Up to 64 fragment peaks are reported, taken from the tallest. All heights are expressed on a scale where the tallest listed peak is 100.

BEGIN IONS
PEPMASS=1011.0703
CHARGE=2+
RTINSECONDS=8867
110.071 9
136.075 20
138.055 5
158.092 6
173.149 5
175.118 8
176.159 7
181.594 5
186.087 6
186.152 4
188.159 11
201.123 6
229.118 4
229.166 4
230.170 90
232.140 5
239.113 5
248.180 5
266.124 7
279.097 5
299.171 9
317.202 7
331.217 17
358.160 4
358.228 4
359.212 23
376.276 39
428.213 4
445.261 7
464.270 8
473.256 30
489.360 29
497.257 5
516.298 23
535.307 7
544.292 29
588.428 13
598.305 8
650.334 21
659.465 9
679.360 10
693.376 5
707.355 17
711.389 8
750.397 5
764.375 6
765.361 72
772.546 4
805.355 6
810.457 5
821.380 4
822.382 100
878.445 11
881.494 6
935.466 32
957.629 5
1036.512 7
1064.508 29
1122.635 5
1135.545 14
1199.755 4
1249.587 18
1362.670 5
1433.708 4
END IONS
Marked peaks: 376.276 is y1; 489.360 is y2; 588.428 is y3; 659.465 is y4; 772.546 is y5; 957.629 is y7; 1199.755 is y9; 359.212 is b1; 473.256 is b2; 544.292 is b3; 707.355 is b4; 822.382 is b5; 935.466 is b6; 1064.508 is b7; 1135.545 is b8; 1249.587 is b9; 1362.670 is b10; 1433.708 is b11; 805.355 is b5-NH3; 331.217 is a1; 445.261 is a2; 516.298 is a3; 679.360 is a4; 1036.512 is a7; 158.092 is internal-NA-CO; 186.087 is internal-NA; 201.123 is internal-DL-CO; 229.118 is internal-DL; 279.097 is internal-YD; 299.171 is internal-ANL; 358.160 is internal-DLE; 428.213 is internal-LEAN; 136.075 is imm Y; 230.170 is cleaved tag
Likeliest peptide: (tmt)-ENAYDLEANLAVLK(tmt)
Est. probability: 99%
Alternative assignments: none close
PTMs: a TMT 6/10/11-plex tag on the N-terminus and a TMT 6/10/11-plex tag on K14 | Precursor mass error: +0.7 ppm | Matched intensity: 70% | Bonds covered: 13 of 13 | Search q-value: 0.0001 | Observed mass: 2020.126 Da | Order taken from the database: none

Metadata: Species of origin: Sus scrofa domesticus. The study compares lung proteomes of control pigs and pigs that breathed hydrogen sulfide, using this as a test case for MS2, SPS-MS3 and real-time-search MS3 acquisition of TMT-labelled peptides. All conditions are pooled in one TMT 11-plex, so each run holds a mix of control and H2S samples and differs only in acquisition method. Experimental condition: material: lung tissue; tmt mix: control and hydrogen sulfide inhalation lung samples; fraction: fraction 4. enzyme=trypsin. The measurements used Orbitrap Fusion Lumos as the mass spectrometer and HCD for fragmentation.